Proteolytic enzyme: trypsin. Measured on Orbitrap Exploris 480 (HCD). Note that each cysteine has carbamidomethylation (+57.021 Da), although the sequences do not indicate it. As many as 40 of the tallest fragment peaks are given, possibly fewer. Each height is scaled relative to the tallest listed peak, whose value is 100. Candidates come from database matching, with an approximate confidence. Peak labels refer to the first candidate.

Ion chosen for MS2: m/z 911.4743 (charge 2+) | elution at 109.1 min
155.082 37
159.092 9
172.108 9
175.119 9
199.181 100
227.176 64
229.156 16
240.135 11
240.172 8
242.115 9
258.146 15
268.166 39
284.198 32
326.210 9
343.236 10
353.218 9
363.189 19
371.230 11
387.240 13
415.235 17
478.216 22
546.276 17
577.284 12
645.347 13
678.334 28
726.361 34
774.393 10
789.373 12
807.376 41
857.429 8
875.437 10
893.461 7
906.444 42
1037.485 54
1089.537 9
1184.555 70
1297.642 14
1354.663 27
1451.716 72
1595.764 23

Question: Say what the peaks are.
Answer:
363.189 → y3
478.216 → y4
577.284 → y5
678.334 → y6
807.376 → y7
906.444 → y8
1037.485 → y9
1184.555 → y10
1297.642 → y11
1354.663 → y12
1451.716 → y13
726.361 → y13^2
1595.764 → y15
227.176 → b2
284.198 → b3
371.230 → b4
258.146 → y2-H2O
789.373 → y7-H2O
353.218 → b4-H2O
199.181 → a2
343.236 → a4
155.082 → internal-PG
242.115 → internal-GSP
268.166 → internal-PGL
415.235 → internal-PGLF
546.276 → internal-PGLFM
645.347 → internal-PGLFMV

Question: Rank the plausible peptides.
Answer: LLGSPGLFMVETVDSEK
How sure: 99%

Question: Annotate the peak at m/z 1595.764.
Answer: The annotation at m/z 1595.764 is y15, which stands for the last 15 residues (GSPGLFMVETVDSEK), charge 1+.

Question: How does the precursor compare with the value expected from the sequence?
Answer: m/z calculated: 911.4688. Resulting error: +6.1 ppm.

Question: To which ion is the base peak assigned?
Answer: m/z 199.181, ion a2, the first 2 residues (LL), charge 1+, minus CO.

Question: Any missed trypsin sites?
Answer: No.